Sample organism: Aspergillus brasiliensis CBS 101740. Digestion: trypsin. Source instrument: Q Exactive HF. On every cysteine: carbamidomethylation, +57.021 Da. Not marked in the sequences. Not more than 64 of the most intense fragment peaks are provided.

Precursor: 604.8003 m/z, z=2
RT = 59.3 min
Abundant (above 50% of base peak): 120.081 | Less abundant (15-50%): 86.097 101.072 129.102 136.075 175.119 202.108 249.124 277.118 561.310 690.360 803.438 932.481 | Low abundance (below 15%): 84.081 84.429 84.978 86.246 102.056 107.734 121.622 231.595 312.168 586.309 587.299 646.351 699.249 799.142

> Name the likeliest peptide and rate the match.
FEELETWVR
Estimated confidence: firm

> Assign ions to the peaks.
{"86.097": "imm L/I", "102.056": "imm E", "120.081": "imm F", "175.119": "y1", "249.124": "a2", "277.118": "b2", "561.310": "y4", "690.360": "y5", "803.438": "y6", "932.481": "y7"}

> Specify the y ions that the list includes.
y1, y4, y5, y6 and y7.

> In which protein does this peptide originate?
Rieske domain-containing protein (ASPBRDRAFT_43625, A0A1L9UKJ0), residues 329 to 337.